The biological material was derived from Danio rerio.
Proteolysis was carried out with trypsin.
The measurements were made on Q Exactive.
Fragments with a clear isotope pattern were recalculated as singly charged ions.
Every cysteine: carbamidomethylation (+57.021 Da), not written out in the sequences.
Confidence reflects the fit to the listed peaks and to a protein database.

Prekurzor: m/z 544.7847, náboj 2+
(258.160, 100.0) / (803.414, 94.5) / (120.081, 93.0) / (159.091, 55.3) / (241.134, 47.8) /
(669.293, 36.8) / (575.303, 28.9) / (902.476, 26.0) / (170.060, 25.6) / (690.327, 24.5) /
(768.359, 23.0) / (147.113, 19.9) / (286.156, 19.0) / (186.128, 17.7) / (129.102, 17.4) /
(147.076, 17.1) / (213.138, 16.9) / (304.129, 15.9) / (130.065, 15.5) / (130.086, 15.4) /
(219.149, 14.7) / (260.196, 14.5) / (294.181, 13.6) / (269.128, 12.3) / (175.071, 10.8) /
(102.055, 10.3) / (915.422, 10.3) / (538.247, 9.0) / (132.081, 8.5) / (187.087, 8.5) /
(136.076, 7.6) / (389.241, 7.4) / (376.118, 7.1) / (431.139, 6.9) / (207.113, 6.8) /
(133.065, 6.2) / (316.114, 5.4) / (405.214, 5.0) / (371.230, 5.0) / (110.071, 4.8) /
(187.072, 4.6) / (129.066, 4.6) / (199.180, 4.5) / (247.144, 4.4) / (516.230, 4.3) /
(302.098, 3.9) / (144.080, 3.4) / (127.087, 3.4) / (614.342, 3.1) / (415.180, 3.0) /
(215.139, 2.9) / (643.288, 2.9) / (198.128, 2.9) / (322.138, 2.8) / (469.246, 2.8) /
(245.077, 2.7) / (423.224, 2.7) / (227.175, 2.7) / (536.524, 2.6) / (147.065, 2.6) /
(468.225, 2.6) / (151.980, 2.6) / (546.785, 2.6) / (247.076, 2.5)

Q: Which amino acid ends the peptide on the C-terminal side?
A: K = lysine.

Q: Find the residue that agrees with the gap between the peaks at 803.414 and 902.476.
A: Delta = 99.062; match: valine (V) (residue mass 99.068).

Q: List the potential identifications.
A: {"WVIDGEEIK": "very high"}

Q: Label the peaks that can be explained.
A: 102.055: E immonium | 129.102: y1-H2O | 130.086: y1-NH3 | 147.113: y1 | 159.091: W immonium | 187.072: internal-GE | 258.160: a2 | 260.196: y2 | 286.156: b2 | 302.098: internal-DGE | 316.114: internal-GEE | 371.230: y3-H2O | 389.241: y3 | 415.180: internal-IDGE | 431.139: internal-DGEE | 575.303: y5 | 690.327: y6 | 803.414: y7 | 902.476: y8

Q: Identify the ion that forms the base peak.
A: Assignment for m/z 258.160: a2, i.e. the first 2 residues (WV), charge 1+, minus CO.

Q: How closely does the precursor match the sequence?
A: The error is -0.1 ppm, given a calculated m/z of 544.7848.